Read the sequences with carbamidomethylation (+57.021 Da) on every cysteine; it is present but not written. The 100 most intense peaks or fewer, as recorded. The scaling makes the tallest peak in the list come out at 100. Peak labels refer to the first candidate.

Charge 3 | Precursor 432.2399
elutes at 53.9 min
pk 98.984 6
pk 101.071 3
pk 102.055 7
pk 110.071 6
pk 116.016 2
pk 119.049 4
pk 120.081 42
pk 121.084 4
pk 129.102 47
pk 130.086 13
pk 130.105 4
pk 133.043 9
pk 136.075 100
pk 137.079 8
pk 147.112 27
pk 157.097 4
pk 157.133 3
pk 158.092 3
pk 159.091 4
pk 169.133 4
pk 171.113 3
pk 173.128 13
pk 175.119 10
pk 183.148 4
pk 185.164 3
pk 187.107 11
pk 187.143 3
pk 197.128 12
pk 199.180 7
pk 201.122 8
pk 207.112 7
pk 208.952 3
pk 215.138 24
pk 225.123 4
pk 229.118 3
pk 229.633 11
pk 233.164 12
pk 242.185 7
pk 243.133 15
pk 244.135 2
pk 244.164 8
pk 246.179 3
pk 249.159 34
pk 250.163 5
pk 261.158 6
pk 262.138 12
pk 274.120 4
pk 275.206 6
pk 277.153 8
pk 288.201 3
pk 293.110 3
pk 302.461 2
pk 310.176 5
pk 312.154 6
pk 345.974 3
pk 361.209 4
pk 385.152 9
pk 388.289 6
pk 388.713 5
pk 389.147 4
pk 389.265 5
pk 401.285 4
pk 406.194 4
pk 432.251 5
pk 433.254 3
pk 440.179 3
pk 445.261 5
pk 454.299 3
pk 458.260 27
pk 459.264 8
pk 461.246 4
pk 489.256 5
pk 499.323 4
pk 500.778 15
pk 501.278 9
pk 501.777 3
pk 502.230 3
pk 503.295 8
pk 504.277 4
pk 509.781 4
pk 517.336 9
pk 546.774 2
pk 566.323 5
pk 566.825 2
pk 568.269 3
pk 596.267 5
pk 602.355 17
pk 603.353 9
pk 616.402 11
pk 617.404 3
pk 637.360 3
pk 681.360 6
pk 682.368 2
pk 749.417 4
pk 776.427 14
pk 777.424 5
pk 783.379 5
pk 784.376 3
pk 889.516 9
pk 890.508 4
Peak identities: y1 +K (147.112) | y2 +K (275.206) | y3 +L (388.289) | y4 +E (517.336) | y5 +V (616.402) | y6 +C (776.427) | y6^2+ (388.713) | y7 +L (889.516) | y7^2+ (445.261) | y8^2+ +E (509.781) | y9^2+ +L (566.323) | b2 +YL (277.153) | b3 +E (406.194) | y1-H2O (129.102) | y1-NH3 (130.086) | y4-H2O (499.323) | y8-H2O^2+ (500.778) | a2 (249.159) | internal CVE (389.147) | internal ELCV (502.230) | imm. E (102.055) | imm. C(cam) (133.043) | imm. Y (136.075) | y1-H2O 13C (130.105) | imm. Y 13C (137.079) | a2 13C (250.163) | y8-H2O^2+ 13C (501.278) | y8-H2O^2+ 13C2 (501.777) | y9^2+ 13C (566.825) | y5 13C (617.404) | y6 13C (777.424)
Putative peptide: YLELCVELKK
Certainty: 0.99
Mods: only the fixed ones | Monoisotopic mass: 1293.7003 Da | Precursor mass error: -1.8 ppm | Share of listed intensity explained: 46% | Bonds covered: 9 of 9 | From protein: Eukaryotic translation initiation factor 3 subunit A (100116055, A0A7M7GFH7) | Protein positions: 56-65 | Species: Nasonia vitripennis | Residues whose order the peaks leave open: none

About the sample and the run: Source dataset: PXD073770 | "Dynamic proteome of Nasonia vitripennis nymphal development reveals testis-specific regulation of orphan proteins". This one is from Nasonia vitripennis. Proteolysis was carried out with trypsin. Acquisition instrument: Q Exactive HF.